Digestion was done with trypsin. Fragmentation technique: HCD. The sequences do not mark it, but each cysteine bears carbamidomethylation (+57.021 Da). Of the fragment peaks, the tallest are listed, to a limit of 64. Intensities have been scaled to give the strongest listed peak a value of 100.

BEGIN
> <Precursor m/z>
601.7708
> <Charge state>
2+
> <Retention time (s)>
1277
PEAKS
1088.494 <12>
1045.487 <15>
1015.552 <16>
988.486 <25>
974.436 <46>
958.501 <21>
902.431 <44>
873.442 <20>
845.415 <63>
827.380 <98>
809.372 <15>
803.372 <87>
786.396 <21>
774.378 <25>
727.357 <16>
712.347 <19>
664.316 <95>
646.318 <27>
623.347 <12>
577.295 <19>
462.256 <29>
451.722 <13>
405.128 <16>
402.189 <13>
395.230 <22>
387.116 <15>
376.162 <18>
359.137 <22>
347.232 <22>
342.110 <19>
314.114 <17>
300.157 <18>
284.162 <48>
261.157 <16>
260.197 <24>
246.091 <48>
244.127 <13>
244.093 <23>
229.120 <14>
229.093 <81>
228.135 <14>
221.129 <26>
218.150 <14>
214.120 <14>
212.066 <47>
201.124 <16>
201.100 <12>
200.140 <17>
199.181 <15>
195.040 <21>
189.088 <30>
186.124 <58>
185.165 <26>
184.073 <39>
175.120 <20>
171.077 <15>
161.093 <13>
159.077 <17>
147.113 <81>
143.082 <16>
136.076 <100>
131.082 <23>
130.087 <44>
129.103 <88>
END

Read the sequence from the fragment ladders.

The precursor's neutral mass is 1201.527 Da, given m/z 601.7708 and charge 2+.

y series from the C-terminal end, starting value H2O + H+ (19.018):
y1 147.113: +128.095 = K
y2 260.197: +113.084 = L/I
y3 347.232: +87.035 = S
y4 462.256: +115.024 = D
y6 664.316: +202.060 = possibly A + M, or D + S
y7 827.380: +163.064 = Y
y9 1088.494: +261.114 = possibly F + N
MH+ minus the last y ion: 114.04 = N

b-ion ladder, read starting at the N-terminus, from a single proton (1.007):
b2 229.093: +228.086 = possibly M + P, or N + N
b3 376.162: +147.069 = F

The complement of y 1088.494 lies 114.05 from b 229.093: N

These singly charged ions give only part of the sequence: NNFY(202.060 Da)DSLK. I and L are not distinguished.

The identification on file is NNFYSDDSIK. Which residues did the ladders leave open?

SD weighs 202.059, for the gap of 202.060.
The whole peptide comes to 1201.525 Da, against 1201.527 measured.

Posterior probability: 0.99
Peak assignments: 136.076 (immonium Y) | 827.380 (y7) | 664.316 (y6) | 129.103 (y1-H2O) | 229.093 (b2) | 147.113 (y1) | 212.066 (b2-NH3) | 130.087 (y1-NH3) | 462.256 (y4) | 260.197 (y2) | 359.137 (b3-NH3) | 347.232 (y3) | 376.162 (b3) | 405.128 (internal-SDDS) | 809.372 (y7-H2O) | 1088.494 (y9) | 201.100 (a2)